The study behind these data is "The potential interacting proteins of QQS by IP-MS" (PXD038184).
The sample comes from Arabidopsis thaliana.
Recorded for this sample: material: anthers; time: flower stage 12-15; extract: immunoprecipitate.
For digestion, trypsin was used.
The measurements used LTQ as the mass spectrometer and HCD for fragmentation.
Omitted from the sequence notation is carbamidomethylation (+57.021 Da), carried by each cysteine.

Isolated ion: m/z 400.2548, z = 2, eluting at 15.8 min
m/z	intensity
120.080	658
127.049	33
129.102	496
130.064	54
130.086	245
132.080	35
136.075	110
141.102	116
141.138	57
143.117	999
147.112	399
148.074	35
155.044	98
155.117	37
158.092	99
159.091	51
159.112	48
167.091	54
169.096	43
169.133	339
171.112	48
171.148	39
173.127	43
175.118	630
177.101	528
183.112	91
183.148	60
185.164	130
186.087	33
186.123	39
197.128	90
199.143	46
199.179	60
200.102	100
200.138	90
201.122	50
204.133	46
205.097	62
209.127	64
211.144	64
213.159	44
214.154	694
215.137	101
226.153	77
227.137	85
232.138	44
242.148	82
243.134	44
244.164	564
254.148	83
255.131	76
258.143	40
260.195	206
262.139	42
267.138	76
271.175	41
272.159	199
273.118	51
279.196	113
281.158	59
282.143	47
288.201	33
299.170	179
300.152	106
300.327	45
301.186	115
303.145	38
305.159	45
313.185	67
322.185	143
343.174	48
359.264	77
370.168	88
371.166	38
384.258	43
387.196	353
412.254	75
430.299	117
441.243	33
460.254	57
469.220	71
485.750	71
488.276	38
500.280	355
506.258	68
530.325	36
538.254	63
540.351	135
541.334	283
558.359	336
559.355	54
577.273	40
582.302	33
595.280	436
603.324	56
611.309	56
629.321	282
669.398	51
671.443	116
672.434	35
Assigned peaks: 129.102 [y1-H2O] | 130.086 [y1-NH3] | 147.112 [y1] | 214.154 [a2] | 226.153 [b4-H2O++] | 227.137 [y2-NH3] | 242.148 [b2] | 244.164 [y2] | 313.185 [y3-H2O] | 412.254 [y4-H2O] | 540.351 [y5-H2O] | 541.334 [y5-NH3] | 558.359 [y5] | 671.443 [y6]
Shortlist:
  QLKVSPK: 50%
  QLAQIVK: 10%
The fragments do not clearly separate these candidates.
Precursor neutral mass: 798.495 Da